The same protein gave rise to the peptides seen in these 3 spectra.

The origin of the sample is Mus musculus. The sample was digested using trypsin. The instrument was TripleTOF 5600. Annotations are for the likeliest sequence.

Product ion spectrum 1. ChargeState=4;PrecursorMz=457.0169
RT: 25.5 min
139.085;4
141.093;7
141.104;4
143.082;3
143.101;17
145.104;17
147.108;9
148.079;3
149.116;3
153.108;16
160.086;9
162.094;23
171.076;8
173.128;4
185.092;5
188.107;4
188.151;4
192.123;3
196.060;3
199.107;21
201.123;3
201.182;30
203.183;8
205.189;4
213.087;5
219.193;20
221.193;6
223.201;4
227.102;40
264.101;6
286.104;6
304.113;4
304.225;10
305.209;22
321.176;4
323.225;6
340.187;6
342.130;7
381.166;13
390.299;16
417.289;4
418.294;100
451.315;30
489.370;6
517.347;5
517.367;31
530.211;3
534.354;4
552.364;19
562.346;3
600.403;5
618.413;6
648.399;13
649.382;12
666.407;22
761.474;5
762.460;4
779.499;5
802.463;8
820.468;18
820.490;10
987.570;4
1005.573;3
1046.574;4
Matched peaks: 451.315 is y1, 552.364 is y2, 666.407 is y3, 779.499 is y4, 1005.573 is y6, 418.294 is b1, 517.367 is b2, 618.413 is b3, 820.468 is b5, 1046.574 is b7, 534.354 is y2-H2O, 648.399 is y3-H2O, 649.382 is y3-NH3, 761.474 is y4-H2O, 762.460 is y4-NH3, 987.570 is y6-H2O, 600.403 is b3-H2O, 802.463 is b5-H2O, 390.299 is a1, 489.370 is a2, 173.128 is internal VT-CO, 185.092 is internal DP-CO, 199.107 is internal PE-CO, 201.123 is internal VT, 213.087 is internal DP, 227.102 is internal PE, 286.104 is internal TSD-H2O, 304.113 is internal TSD, 340.187 is internal PEI, 342.130 is internal DPE
What it could be:
#1 [+304.2054]-LVTSDPEINTK[+304.2054], probability 99%

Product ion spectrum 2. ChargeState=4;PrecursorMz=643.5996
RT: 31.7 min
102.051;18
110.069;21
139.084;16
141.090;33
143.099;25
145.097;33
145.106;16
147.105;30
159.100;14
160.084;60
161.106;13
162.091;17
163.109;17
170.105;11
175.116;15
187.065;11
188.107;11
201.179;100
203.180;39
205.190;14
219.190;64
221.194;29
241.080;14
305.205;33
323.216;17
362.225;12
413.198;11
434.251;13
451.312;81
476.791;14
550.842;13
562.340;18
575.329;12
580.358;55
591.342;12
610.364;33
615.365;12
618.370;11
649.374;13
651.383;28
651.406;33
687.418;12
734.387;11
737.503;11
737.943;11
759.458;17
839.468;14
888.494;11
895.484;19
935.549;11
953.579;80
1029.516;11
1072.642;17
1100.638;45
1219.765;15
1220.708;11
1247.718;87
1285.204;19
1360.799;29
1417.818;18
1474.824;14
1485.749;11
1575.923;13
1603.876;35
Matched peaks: 451.312 is y1, 580.358 is y2, 651.406 is y3, 839.468 is y5, 737.503 is b1, 953.579 is b3, 1100.638 is b4, 550.842 is b4^2, 1247.718 is b5, 1360.799 is b6, 1417.818 is b7, 1474.824 is b8, 737.943 is b8^2, 1603.876 is b9, 895.484 is b11^2, 562.340 is y2-H2O, 615.365 is b5-H2O^2
What it could be:
#1 [+304.2054]-K[+304.2054]TDFFIGGEEGMAEK[+304.2054], probability 99%

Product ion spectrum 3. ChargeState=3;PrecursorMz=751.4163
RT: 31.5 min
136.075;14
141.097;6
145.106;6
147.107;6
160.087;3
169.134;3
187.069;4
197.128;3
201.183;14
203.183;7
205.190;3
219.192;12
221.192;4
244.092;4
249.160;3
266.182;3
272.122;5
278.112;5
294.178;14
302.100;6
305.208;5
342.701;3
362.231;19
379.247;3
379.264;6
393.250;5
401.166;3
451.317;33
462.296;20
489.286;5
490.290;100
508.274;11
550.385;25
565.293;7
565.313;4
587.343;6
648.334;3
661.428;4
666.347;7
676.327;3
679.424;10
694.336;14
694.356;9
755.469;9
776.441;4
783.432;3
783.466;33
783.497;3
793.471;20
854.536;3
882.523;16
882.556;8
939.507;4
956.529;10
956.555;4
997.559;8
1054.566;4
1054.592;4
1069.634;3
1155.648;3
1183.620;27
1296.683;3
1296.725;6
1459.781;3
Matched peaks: 451.317 is y1, 550.385 is y2, 679.424 is y3, 793.471 is y4, 956.529 is y5, 1069.634 is y6, 362.231 is b1, 490.290 is b2, 587.343 is b3, 783.466 is b5, 882.523 is b6, 997.559 is b7, 1054.592 is b8, 1183.620 is b9, 1296.725 is b10, 1459.781 is b11, 661.428 is y3-H2O, 776.441 is y4-NH3, 939.507 is y5-NH3, 462.296 is a2, 755.469 is a5, 854.536 is a6, 169.134 is internal PV-CO, 187.069 is internal GE, 197.128 is internal PV, 244.092 is internal NE, 272.122 is internal VDG, 278.112 is internal YN, 294.178 is internal PPV, 302.100 is internal DGE, 393.250 is internal PPVV, 401.166 is internal VDGE, 508.274 is internal PPVVD, 565.293 is internal PPVVDG, 136.075 is immonium Y
What it could be:
#1 [+304.2054]-GQPPVVDGELYNEVK[+304.2054], probability 99%

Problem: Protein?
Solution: Nuclear migration protein nudC (Nudc, O35685).

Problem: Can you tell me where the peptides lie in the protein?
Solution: KTDFFIGGEEGMAEK (39-53), GQPPVVDGELYNEVK (214-228), LVTSDPEINTK (258-268).

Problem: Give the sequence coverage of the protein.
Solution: Residues covered: 41; residues in the protein: 332; coverage: 12%.